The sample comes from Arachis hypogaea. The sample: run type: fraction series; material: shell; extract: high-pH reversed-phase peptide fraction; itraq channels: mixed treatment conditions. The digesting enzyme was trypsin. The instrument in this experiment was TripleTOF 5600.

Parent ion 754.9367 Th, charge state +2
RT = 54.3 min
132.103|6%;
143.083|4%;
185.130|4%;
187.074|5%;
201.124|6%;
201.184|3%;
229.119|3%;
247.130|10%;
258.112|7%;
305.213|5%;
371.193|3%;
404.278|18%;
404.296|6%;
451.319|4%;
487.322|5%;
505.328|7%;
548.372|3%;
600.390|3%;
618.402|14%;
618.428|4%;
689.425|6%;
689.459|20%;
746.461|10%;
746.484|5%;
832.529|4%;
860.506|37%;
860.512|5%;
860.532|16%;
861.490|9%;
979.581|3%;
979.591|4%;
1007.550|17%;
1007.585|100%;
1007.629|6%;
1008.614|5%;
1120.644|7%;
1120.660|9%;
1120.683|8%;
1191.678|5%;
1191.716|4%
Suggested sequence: (+304.21)-VTLAGNFLAADI (prob. 0.99)
Modified residues: an iTRAQ 8-plex tag on the N-terminus; Formula: C62[13C]7H113N16[15N]O20; Precursor mass error: +2.4 ppm; Matched intensity: 58%; Protein's organism: Arachis hypogaea; Order not shown by the fragments: none
Assigned peaks: 132.103: y1, 143.083: internal AA, 229.119: y2-18, 247.130: y2, 305.213: intact tag, 371.193: y4-18, 404.278: b1, 487.322: b2-18, 505.328: b2, 600.390: b3-18, 618.402: b3, 689.459: b4, 746.461: b5, 860.512: b6, 979.581: a7, 1007.585: b7, 1120.660: b8, 1191.716: b9